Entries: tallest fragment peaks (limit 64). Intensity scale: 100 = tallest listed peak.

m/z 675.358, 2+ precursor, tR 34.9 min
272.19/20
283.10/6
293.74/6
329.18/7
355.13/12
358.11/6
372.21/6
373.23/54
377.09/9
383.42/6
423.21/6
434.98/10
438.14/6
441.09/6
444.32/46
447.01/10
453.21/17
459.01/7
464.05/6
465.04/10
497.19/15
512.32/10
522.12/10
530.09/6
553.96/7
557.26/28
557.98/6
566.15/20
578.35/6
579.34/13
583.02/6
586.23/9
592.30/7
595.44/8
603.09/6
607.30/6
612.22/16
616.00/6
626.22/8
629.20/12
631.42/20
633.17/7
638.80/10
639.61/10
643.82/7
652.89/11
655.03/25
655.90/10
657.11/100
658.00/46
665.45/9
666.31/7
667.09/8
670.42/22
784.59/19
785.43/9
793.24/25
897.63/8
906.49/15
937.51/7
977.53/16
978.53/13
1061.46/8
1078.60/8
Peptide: LSC(triox)TLNLLATPR (85%)
Modified residues: trioxidation on C3; Formula: C56H100N16O20S; Theoretical neutral mass: 1348.7021 Da; Matched intensity: 34%; Backbone bonds with an ion: 7 of 11; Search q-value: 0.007; From protein: Ras-associating and dilute domain-containing protein (RADIL, Q96JH8); Position in protein: 697-708; Neutral mass: 1348.701 Da; Order not shown by the fragments: L1-T4, P11-R12
Assigned peaks:
m/z 272.19: y2
m/z 373.23: y3
m/z 444.32: y4
m/z 557.26: y5
m/z 670.42: y6
m/z 784.59: y7
m/z 897.63: y8
m/z 453.21: b4
m/z 566.15: b5
m/z 906.49: b8
m/z 977.53: b9
m/z 1078.60: b10
m/z 1061.46: b10-NH3
m/z 785.43: y7 M+1
m/z 978.53: b9 M+1

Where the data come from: Organism: Homo sapiens. Experimental condition: strain: HEK293T; material: cells; extract: anti-Flag affinity purification eluate, in-gel tryptic digest. The proteins underwent trypsin digestion. The instrument was Orbitrap Fusion Lumos, and the fragmentation method was CID. MS2 resolution: low (0.5 m/z tolerance).